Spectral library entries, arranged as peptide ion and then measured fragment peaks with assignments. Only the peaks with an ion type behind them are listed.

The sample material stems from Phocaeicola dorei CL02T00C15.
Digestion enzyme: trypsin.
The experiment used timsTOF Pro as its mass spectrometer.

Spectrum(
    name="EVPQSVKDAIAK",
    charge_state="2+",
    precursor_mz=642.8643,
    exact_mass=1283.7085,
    mz=[201.13, 211.11, 226.12, 313.15, 402.28, 412.22, 471.76, 480.29, 499.29, 517.30, 519.80, 528.81, 541.26, 578.34, 633.86, 634.36, 645.39, 744.47, 831.50, 954.50, 959.56, 1056.61],
    intensity=[13, 10, 31, 11, 28, 11, 25, 39, 14, 13, 28, 999, 13, 13, 88, 133, 36, 22, 99, 15, 24, 115],
    ann=["a2", "b2-H2O", "int. PQ", "int. PQS", "y4", "int. VPQS", "y9-NH3++", "y9++", "y5-H2O", "y5", "y10-H2O++", "y10++", "b5", "y11++", "precursor-H2O++", "precursor-NH3++", "y6", "y7", "y8", "b9", "y9", "y10"]
)
Match confidence: very strong